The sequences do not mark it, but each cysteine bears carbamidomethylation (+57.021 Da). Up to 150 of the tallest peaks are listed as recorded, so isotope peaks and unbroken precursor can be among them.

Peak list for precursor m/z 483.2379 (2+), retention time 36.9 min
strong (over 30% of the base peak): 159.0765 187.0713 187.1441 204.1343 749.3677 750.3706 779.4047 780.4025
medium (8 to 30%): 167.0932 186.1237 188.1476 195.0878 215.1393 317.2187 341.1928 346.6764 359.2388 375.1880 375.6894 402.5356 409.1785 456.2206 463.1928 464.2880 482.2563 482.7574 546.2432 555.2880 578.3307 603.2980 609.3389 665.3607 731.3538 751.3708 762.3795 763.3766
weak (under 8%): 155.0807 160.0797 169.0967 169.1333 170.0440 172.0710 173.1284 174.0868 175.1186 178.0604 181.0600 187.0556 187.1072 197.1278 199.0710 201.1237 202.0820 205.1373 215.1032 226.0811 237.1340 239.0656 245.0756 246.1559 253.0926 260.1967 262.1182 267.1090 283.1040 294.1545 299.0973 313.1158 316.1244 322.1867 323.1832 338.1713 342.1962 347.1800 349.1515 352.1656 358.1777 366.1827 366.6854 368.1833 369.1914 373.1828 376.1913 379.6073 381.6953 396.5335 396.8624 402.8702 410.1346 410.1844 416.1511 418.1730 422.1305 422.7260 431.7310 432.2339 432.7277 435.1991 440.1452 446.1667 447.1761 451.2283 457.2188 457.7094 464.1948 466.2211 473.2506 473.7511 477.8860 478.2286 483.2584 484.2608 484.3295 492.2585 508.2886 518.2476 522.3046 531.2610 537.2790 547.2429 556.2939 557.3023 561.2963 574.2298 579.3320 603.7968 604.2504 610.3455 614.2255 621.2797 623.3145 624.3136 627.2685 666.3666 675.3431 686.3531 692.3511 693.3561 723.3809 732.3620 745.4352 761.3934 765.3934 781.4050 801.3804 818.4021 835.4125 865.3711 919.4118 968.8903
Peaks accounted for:
m/z 204.13: y2 +GK
m/z 317.22: y3 +I
m/z 464.29: y4 +F
m/z 578.33: y5 +N
m/z 665.36: y6 +S
m/z 779.40: y7 +N
m/z 187.07: b2 +GE
m/z 186.12: y2-H2O
m/z 187.11: y2-NH3
m/z 761.39: y7-H2O
m/z 762.38: y7-NH3
m/z 381.70: y7-NH3²⁺
m/z 283.10: b3-H2O
m/z 159.08: a2
m/z 316.12: internal NSN
m/z 349.15: internal SNF
m/z 463.19: internal NSNF
m/z 160.08: a2 M+1
m/z 205.14: y2 M+1
m/z 464.19: internal NSNF M+1
m/z 579.33: y5 M+1
m/z 666.37: y6 M+1
m/z 763.38: y7-NH3 M+1
m/z 780.40: y7 M+1
m/z 781.41: y7 M+2
Top candidate: GENSNFIGK [very high, 99%]
Calculated monoisotopic mass: 964.4614 Da
Explained intensity: 34%
From protein: RCK C-terminal domain-containing protein (aq_2028, O67822)
Residues: 99-107
Taxon: Aquifex aeolicus
Stretches of unproven order: G1-E2, G8-K9

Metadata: Taxon: Aquifex aeolicus. Conditions of this sample: strain: VF5; material: cells; medium: SME mineral medium with thiosulfate under H2/CO2; time: late exponential phase; extract: total protein extract (5% SDS), S-Trap digestion. Cleavage enzyme: trypsin. Acquired on Q Exactive with HCD.